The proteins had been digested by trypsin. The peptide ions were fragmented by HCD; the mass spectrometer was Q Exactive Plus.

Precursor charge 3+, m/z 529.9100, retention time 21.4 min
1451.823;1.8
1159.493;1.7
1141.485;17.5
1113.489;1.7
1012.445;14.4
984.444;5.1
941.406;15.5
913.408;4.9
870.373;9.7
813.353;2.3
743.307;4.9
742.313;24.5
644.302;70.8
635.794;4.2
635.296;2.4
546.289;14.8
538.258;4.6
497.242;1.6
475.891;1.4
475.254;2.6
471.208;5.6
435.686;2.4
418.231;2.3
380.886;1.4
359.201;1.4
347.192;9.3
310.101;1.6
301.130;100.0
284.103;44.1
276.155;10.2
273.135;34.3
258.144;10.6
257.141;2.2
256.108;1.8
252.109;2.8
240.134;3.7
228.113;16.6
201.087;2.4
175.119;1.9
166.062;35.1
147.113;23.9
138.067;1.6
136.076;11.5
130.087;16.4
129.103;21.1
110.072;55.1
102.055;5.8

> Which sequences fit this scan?
YHPDRNSGDAGAAEK
Estimated confidence: 0.99
Alternative assignments: none in contention

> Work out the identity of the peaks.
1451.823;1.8 [?]
1159.493;1.7 [?]
1141.485;17.5 [?]
1113.489;1.7 [b10]
1012.445;14.4 [?]
984.444;5.1 [?]
941.406;15.5 [?]
913.408;4.9 [?]
870.373;9.7 [b7]
813.353;2.3 [?]
743.307;4.9 [?]
742.313;24.5 [?]
644.302;70.8 [y13^2]
635.794;4.2 [y13-NH3^2]
635.296;2.4 [y13-H2O^2]
546.289;14.8 [y6]
538.258;4.6 [y11^2]
497.242;1.6 [?]
475.891;1.4 [?]
475.254;2.6 [y5]
471.208;5.6 [?]
435.686;2.4 [?]
418.231;2.3 [y4]
380.886;1.4 [?]
359.201;1.4 [?]
347.192;9.3 [y3]
310.101;1.6 [?]
301.130;100.0 [b2]
284.103;44.1 [?]
276.155;10.2 [y2]
273.135;34.3 [a2]
258.144;10.6 [y2-H2O]
257.141;2.2 [?]
256.108;1.8 [?]
252.109;2.8 [?]
240.134;3.7 [?]
228.113;16.6 [?]
201.087;2.4 [internal AE]
175.119;1.9 [?]
166.062;35.1 [?]
147.113;23.9 [y1]
138.067;1.6 [?]
136.076;11.5 [imm. Y]
130.087;16.4 [y1-NH3]
129.103;21.1 [y1-H2O]
110.072;55.1 [imm. H]
102.055;5.8 [imm. E]

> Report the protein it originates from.
Chaperone protein DnaJ (dnaJ, O34242), residues 32 to 46.

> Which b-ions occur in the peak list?
b2, b7 and b10.

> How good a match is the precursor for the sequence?
The error is +0.5 ppm relative to the theoretical m/z of 529.9097.

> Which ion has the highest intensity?
The ion b2 accounts for m/z 301.130: the first 2 residues (YH), charge 1+.